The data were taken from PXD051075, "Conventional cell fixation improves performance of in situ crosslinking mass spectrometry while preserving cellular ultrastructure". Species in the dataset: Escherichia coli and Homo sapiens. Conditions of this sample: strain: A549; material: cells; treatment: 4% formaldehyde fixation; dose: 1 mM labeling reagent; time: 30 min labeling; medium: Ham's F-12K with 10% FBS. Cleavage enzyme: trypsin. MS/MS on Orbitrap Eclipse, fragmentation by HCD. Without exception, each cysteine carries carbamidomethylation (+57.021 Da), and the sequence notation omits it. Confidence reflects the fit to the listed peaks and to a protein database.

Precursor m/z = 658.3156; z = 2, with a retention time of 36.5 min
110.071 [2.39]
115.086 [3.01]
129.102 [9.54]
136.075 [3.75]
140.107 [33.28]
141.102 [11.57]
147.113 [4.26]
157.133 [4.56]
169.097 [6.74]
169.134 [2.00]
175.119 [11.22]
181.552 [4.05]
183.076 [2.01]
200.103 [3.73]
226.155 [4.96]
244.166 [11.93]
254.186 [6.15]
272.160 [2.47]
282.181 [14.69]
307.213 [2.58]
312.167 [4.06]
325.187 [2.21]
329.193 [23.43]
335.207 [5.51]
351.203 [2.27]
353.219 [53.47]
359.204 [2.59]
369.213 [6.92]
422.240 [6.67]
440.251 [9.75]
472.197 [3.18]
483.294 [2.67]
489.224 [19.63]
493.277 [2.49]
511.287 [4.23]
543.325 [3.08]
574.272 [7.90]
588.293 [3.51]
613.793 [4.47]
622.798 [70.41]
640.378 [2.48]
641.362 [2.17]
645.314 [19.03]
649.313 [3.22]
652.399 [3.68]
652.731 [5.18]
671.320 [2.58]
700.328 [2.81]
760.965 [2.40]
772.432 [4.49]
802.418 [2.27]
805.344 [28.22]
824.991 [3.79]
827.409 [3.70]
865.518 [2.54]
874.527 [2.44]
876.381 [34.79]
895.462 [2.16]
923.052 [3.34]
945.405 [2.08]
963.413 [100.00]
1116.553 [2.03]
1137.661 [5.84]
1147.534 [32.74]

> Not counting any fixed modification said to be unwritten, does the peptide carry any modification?
Yes. Mods: propionylation on K3.

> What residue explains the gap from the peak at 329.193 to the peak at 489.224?
The gap equals 160.031 and corresponds to cysteine (C) with carbamidomethylation, which has a residue mass of 160.031.

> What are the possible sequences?
APK[Propionyl]SACGVCPGR
Assignment confidence: 90%

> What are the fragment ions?
141.10 = a2, 169.10 = b2, 175.12 = y1, 244.17 = internal K[Propionyl]S-CO, 254.19 = internal PK[Propionyl]-CO, 272.16 = internal K[Propionyl]S, 282.18 = internal PK[Propionyl], 312.17 = y3-NH3, 329.19 = y3, 335.21 = b3-H2O, 351.20 = internal PK[Propionyl]S-H2O, 353.22 = b3, 369.21 = internal PK[Propionyl]S, 422.24 = b4-H2O, 440.25 = b4, 472.20 = y4-NH3, 483.29 = a5, 489.22 = y4, 493.28 = b5-H2O, 511.29 = b5, 574.27 = y10++, 588.29 = y5, 613.79 = y11-H2O++, 622.80 = y11++, 645.31 = y6, 649.31 = parent-H2O++, 671.32 = b6, 805.34 = y7, 827.41 = b8, 876.38 = y8, 945.41 = y9-H2O, 963.41 = y9, 1147.53 = y10

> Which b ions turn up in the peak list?
b2, b3, b4, b5, b6 and b8.